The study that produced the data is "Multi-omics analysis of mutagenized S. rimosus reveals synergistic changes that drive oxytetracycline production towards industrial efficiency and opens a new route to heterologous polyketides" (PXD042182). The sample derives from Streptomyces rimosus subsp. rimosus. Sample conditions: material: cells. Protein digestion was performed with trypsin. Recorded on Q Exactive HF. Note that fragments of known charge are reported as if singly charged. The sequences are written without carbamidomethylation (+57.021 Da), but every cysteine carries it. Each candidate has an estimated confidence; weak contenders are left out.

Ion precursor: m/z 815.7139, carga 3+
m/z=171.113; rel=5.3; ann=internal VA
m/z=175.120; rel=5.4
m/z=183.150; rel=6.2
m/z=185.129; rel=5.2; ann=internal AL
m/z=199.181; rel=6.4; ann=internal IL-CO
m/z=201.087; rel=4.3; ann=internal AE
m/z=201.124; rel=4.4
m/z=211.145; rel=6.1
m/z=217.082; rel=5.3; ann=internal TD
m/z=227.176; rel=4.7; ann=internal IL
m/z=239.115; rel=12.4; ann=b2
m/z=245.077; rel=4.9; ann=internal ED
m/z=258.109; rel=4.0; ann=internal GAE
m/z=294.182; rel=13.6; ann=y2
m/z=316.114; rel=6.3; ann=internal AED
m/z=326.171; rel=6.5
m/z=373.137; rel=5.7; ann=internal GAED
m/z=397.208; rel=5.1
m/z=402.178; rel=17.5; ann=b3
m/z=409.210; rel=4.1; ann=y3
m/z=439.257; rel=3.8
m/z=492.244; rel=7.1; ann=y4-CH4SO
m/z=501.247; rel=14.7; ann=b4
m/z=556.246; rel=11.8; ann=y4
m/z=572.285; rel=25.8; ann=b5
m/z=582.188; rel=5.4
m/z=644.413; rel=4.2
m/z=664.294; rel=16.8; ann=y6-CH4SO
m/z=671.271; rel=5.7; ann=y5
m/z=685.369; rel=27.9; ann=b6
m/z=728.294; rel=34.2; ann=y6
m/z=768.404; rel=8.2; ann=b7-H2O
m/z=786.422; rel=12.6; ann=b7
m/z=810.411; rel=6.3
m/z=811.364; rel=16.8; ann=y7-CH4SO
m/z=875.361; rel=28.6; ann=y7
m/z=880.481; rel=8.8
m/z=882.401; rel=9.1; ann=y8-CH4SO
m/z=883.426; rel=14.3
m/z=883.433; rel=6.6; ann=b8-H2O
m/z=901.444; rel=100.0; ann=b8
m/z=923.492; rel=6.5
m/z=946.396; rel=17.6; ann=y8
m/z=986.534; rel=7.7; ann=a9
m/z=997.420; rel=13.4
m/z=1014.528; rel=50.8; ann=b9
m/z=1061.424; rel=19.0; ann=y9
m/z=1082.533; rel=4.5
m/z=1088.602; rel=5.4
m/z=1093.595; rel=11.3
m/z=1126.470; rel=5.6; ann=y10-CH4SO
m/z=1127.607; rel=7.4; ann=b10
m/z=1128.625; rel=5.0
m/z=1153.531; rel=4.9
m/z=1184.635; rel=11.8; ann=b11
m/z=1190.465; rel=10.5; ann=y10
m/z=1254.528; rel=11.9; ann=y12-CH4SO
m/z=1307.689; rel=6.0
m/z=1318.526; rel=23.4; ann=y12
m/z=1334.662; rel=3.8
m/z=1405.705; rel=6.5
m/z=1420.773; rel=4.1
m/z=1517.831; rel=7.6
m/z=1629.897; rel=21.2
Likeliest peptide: THYVALTDILGAEDAFGDM[Oxidation]DFK - 99%
Molecular formula: C109H161N25O37S; Calculated mass: 2444.1206 Da; Precursor mass error: -0.3 ppm; Source protein: Polyribonucleotide nucleotidyltransferase (pnp, A0ABY3YWZ8); Taxon: Streptomyces rimosus